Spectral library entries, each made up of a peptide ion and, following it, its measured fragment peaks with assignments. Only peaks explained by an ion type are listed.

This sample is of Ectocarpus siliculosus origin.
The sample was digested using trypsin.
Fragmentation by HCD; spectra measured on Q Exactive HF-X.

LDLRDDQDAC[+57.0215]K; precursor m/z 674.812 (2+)
mz = 101.0713; height = 42; annotation = Q immonium,
mz = 129.1026; height = 650; annotation = y1-H2O,
mz = 130.0863; height = 186; annotation = y1-NH3,
mz = 133.0433; height = 186; annotation = C(cam) immonium,
mz = 147.1130; height = 358; annotation = y1,
mz = 201.1249; height = 78; annotation = a2,
mz = 229.1192; height = 50; annotation = b2,
mz = 290.1151; height = 38; annotation = y2-NH3,
mz = 307.1413; height = 227; annotation = y2,
mz = 378.1819; height = 207; annotation = y3,
mz = 486.2284; height = 116; annotation = b8^2,
mz = 500.2470; height = 71; annotation = internal DLRD,
mz = 560.7558; height = 999; annotation = y9^2,
mz = 666.3011; height = 90; annotation = p-NH3^2,
mz = 728.3507; height = 57; annotation = b6,
mz = 971.4401; height = 289; annotation = b8,
mz = 1042.4792; height = 175; annotation = b9,
mz = 1202.5167; height = 72; annotation = b10
Certainty: 98%

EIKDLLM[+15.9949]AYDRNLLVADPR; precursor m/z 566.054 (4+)
mz = 175.1190; height = 100; annotation = y1,
mz = 177.1125; height = 30; annotation = b3-H2O^2,
mz = 215.1394; height = 52; annotation = a2,
mz = 243.1342; height = 17; annotation = b2,
mz = 254.1610; height = 19; annotation = y2-H2O,
mz = 255.1441; height = 39; annotation = y2-NH3,
mz = 272.1715; height = 999; annotation = y2,
mz = 421.2273; height = 18; annotation = b7-H2O^2,
mz = 458.2350; height = 52; annotation = y4,
mz = 468.2459; height = 55; annotation = y12^3,
mz = 557.3051; height = 102; annotation = y5,
mz = 581.3300; height = 71; annotation = b5-H2O,
mz = 599.3403; height = 30; annotation = b5,
mz = 670.3802; height = 21; annotation = y6,
mz = 694.4146; height = 68; annotation = b6-H2O,
mz = 701.8706; height = 17; annotation = y12^2,
mz = 712.4195; height = 22; annotation = b6,
mz = 730.8617; height = 91; annotation = b12-H2O^2,
mz = 739.8698; height = 62; annotation = b12^2,
mz = 775.3906; height = 23; annotation = y13^2,
mz = 787.4072; height = 27; annotation = b13-H2O^2,
mz = 796.4091; height = 33; annotation = b13^2
Certainty: 99%